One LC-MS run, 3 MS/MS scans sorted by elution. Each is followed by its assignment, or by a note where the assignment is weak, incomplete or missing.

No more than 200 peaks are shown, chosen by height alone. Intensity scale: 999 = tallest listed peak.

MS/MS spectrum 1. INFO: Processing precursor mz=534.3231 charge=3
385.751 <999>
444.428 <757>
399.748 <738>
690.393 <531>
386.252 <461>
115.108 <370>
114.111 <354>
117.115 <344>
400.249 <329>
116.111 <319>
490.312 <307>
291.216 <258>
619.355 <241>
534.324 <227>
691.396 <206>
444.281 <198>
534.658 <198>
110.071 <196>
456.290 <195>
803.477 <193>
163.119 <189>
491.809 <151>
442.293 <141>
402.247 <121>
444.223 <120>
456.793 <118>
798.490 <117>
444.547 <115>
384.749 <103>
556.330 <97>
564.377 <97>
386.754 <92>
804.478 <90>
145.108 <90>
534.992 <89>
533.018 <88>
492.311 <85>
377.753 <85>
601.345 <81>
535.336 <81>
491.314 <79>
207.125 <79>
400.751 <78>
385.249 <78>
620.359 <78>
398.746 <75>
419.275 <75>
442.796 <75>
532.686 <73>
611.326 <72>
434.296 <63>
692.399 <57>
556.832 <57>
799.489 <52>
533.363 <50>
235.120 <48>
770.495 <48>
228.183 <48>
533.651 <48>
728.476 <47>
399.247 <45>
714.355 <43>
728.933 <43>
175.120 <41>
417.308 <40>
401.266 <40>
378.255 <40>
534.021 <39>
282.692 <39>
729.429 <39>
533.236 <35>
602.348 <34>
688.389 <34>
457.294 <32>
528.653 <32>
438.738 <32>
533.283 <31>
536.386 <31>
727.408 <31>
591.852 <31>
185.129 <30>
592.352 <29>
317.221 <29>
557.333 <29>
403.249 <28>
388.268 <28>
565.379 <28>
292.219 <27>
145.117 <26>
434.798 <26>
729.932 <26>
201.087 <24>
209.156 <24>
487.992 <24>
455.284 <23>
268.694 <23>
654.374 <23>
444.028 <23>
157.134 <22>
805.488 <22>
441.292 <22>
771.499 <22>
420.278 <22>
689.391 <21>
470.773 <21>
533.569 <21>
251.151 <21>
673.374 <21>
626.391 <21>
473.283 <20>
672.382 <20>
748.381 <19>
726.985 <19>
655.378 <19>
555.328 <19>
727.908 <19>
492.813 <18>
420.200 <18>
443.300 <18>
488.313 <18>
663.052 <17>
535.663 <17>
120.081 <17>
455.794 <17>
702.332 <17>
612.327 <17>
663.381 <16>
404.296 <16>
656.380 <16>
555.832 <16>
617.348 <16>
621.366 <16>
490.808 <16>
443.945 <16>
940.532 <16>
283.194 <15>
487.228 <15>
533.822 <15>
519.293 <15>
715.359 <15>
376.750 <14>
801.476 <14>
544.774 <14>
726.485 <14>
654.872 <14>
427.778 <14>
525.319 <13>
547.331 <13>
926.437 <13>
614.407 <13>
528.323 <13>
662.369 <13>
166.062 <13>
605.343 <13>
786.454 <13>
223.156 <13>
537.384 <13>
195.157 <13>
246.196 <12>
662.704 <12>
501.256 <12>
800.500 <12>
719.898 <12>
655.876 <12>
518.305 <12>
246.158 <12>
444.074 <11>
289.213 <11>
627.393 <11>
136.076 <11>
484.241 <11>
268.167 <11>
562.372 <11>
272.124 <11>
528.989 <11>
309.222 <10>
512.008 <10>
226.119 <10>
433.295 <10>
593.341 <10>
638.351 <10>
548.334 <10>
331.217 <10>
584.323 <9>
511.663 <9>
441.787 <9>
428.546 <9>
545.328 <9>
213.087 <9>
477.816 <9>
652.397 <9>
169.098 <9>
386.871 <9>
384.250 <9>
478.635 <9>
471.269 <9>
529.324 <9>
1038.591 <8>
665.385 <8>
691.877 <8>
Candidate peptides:
1) [iTRAQ4plex]-K[iTRAQ4plex]FPHLAEAQK[iTRAQ4plex]: 99%
Interpreted peaks: 399.748 b4++; 690.393 y5+; 115.108 reporter; 114.111 reporter; 117.115 reporter; 400.249 b4++ iso1; 116.111 reporter; 490.312 y3+; 291.216 y1+; 619.355 y4+; 534.324 p+++; 691.396 y5+ iso1; 534.658 p+++ iso1; 110.071 Imm-H; 456.290 b5++; 803.477 y6+; 491.809 b6++; 402.247 y6++; 456.793 b5++ iso1; 798.490 b4+; 556.330 b7++; 564.377 b2+; 804.478 y6+ iso1; 145.108 intact tag; 534.992 p+++ iso2; 492.311 b6++ iso1; 601.345 y4-H2O+; 491.314 y3+ iso1; 207.125 internal PH-CO; 400.751 b4++ iso2; 620.359 y4+ iso1; 419.275 y2+; 692.399 y5+ iso2; 556.832 b7++ iso1; 799.489 b4+ iso1; 235.120 internal PH; 770.495 a4+; 417.308 b1+; 401.266 y2-H2O+; 282.692 b2++; 602.348 y4-H2O+ iso1; 457.294 b5++ iso2; 528.653 p-NH3+++; 536.386 a2+; 591.852 b8++; 185.129 internal LA; 592.352 b8++ iso1; 557.333 b7++ iso2; 565.379 b2+ iso1; 292.219 y1+ iso1; 201.087 internal AE; 209.156 b1++; 157.134 internal LA-CO; 805.488 y6+ iso2; 771.499 a4+ iso1; 420.278 y2+ iso1; 470.773 y7++; 251.151 internal HL; 473.283 y3-NH3+; 672.382 y5-H2O+; 492.813 b6++ iso2; 120.081 Imm-F; 621.366 y4+ iso2; 940.532 y7+; 283.194 b2++ iso1; 519.293 y8++; 547.331 b7-H2O++; 528.323 p-H2O+++; 786.454 y6-NH3+; 223.156 internal HL-CO; 272.124 internal AEA; 528.989 p-NH3+++ iso1; 331.217 b3++; 584.323 y9-NH3++; 529.324 p-NH3+++ iso2

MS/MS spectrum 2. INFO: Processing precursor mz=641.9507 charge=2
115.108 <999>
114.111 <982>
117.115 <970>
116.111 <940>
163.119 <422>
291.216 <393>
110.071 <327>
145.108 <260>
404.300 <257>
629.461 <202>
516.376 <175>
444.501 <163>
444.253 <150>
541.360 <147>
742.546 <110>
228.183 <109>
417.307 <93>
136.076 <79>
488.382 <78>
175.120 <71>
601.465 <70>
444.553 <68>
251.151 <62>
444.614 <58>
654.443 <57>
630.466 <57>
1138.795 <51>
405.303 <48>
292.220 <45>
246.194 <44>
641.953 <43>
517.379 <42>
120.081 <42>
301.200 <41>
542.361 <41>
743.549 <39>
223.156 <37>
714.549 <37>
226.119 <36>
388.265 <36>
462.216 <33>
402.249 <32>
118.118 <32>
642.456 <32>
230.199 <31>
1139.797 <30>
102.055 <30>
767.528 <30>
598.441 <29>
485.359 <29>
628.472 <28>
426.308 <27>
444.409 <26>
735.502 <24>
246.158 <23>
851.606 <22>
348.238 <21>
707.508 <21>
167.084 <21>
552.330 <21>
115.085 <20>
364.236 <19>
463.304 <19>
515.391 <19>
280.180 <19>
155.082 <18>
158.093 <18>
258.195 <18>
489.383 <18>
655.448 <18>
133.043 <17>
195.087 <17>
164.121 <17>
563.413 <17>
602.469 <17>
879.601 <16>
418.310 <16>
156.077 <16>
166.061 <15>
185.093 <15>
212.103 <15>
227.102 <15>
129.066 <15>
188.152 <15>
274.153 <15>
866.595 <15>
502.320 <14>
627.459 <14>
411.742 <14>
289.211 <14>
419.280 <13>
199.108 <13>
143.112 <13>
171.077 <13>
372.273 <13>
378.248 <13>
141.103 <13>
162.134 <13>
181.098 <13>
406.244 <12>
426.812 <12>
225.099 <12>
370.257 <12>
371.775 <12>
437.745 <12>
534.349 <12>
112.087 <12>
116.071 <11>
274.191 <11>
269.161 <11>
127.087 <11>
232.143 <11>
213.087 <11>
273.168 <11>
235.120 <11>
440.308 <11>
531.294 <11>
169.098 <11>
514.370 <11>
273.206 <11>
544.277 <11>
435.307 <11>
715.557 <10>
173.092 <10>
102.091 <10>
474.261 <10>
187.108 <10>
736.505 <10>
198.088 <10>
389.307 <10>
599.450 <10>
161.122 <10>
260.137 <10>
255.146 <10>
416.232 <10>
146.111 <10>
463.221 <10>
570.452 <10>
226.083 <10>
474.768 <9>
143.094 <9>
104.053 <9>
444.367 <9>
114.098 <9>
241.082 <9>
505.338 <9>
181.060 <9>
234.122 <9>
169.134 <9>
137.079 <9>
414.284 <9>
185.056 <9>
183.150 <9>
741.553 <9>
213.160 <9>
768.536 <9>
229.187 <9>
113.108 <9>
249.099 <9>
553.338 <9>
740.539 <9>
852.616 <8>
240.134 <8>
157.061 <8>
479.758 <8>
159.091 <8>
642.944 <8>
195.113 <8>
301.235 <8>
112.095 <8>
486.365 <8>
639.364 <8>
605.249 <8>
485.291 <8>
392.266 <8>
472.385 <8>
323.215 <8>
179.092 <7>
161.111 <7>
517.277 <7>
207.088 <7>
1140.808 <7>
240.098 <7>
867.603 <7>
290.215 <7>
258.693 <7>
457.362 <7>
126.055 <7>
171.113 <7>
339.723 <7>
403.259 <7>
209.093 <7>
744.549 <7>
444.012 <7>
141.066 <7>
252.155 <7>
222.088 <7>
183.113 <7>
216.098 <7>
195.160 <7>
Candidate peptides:
1) [iTRAQ4plex]-LVK[iTRAQ4plex]LHIK[iTRAQ4plex]: 75%
Interpreted peaks: 115.108 reporter; 114.111 reporter; 117.115 reporter; 116.111 reporter; 291.216 y1+; 110.071 Imm-H; 145.108 intact tag; 404.300 y2+; 629.461 b3+; 541.360 y3+; 742.546 b4+; 601.465 a3+; 654.443 y4+; 630.466 b3+ iso1; 405.303 y2+ iso1; 292.220 y1+ iso1; 641.953 p++; 542.361 y3+ iso1; 743.549 b4+ iso1; 714.549 a4+; 118.118 reporter iso1; 642.456 p++ iso1; 230.199 a1+; 485.359 internal VK[iTRAQ4plex]L; 851.606 a5+; 364.236 internal LHI; 258.195 b1+; 655.448 y4+ iso1; 602.469 a3+ iso1; 879.601 b5+; 371.775 b4++; 274.191 y1-NH3+; 440.308 b5++; 273.206 y1-H2O+; 715.557 a4+ iso1; 146.111 intact tag iso1; 852.616 a5+ iso1; 486.365 internal VK[iTRAQ4plex]L iso1; 744.549 b4+ iso2

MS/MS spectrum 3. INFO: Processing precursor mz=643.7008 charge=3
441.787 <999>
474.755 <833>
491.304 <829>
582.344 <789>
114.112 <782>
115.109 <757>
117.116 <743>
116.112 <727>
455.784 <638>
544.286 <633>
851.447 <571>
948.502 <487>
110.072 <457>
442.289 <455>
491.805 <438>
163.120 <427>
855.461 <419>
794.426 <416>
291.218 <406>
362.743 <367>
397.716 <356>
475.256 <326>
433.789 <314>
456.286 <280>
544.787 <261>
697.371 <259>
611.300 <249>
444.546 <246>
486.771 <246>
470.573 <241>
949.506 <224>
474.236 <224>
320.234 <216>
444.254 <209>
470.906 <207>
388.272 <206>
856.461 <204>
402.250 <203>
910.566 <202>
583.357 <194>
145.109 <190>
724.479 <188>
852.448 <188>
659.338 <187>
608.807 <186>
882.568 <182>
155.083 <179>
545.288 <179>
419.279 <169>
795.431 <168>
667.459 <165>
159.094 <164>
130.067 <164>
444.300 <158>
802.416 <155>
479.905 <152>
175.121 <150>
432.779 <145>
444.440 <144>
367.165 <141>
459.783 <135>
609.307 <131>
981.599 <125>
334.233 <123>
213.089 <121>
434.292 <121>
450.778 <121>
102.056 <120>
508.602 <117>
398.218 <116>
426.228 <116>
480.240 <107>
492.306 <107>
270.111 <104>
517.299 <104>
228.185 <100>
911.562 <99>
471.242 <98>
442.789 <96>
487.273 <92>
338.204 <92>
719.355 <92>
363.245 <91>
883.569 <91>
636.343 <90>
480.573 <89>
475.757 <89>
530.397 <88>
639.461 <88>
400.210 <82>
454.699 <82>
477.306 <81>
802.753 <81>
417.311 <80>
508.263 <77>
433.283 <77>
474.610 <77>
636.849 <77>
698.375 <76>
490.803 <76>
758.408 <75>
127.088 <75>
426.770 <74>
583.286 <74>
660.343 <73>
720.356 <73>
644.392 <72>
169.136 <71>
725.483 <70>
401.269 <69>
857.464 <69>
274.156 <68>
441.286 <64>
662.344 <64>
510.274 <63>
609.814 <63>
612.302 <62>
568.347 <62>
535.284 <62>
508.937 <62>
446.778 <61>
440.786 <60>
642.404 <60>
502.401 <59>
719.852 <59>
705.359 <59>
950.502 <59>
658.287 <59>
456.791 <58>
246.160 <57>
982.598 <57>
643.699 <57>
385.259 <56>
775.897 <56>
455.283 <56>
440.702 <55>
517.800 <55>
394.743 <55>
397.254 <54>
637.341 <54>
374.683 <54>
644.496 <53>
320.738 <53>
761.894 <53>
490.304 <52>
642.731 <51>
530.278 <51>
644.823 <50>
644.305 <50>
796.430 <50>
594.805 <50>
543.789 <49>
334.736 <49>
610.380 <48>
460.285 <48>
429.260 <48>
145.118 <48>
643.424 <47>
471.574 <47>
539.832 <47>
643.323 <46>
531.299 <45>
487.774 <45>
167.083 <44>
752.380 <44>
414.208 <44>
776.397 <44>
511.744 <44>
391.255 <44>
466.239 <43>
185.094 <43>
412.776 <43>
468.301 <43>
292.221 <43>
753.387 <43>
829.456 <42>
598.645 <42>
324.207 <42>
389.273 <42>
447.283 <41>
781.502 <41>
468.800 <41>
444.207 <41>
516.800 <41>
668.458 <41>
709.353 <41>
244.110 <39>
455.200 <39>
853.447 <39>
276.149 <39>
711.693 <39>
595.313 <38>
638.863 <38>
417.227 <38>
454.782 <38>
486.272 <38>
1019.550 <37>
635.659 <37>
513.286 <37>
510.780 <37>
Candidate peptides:
1) [iTRAQ4plex]-K[iTRAQ4plex]LHGWAPGPDYQK[iTRAQ4plex]: 90%
Interpreted peaks: 474.755 y7++; 491.304 b6++; 582.344 y3+; 114.112 reporter; 115.109 reporter; 117.116 reporter; 116.112 reporter; 455.784 b5++; 851.447 y6+; 948.502 y7+; 110.072 Imm-H; 491.805 b6++ iso1; 794.426 y5+; 291.218 y1+; 362.743 b4++; 397.716 y5++; 475.256 y7++ iso1; 456.286 b5++ iso1; 697.371 y4+; 949.506 y7+ iso1; 402.250 y2-NH3+; 910.566 b5+; 724.479 b4+; 852.448 y6+ iso1; 882.568 a5+; 155.083 internal PG; 419.279 y2+; 795.431 y5+ iso1; 667.459 b3+; 159.094 Imm-W; 367.165 internal PGPD; 981.599 b6+; 334.233 b3++; 213.089 internal PD; 398.218 y5++ iso1; 426.228 y6++; 492.306 b6++ iso2; 270.111 internal GPD; 911.562 b5+ iso1; 363.245 b4++ iso1; 883.569 a5+ iso1; 475.757 y7++ iso2; 530.397 b2+; 639.461 a3+; 417.311 b1+; 698.375 y4+ iso1; 127.088 internal PG-CO; 725.483 b4+ iso1; 401.269 y2-H2O+; 510.274 y8++; 568.347 b8++; 446.778 b5-H2O++; 502.401 a2+; 950.502 y7+ iso2; 658.287 internal PGPDYQ; 456.791 b5++ iso2; 982.598 b6+ iso1; 643.699 p+++; 796.430 y5+ iso2; 594.805 y9-NH3++; 334.736 b3++ iso1; 539.832 b7++; 466.239 y7-NH3++; 185.094 internal PD-CO; 292.221 y1+ iso1; 447.283 b5-H2O++ iso1; 668.458 b3+ iso1; 244.110 internal GW; 853.447 y6+ iso2; 417.227 y6-H2O++; 1019.550 y8+; 510.780 y8++ iso1

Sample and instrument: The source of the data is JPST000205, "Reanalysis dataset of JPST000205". The sample was prepared from Homo sapiens. Quantitative proteomics comparing a metastatic clone of the colorectal cancer cell line HCT116 with its non-metastatic parent clone. Samples were iTRAQ 4-plex labelled (metastatic: 116/117. The sample: strain: HCT116; material: cells; health: colorectal cancer; itraq mix: metastatic clone (116, 117) vs non-metastatic parent clone (114, 115). Enzymatic digestion was performed using trypsin. These spectra were measured on LTQ Orbitrap Velos.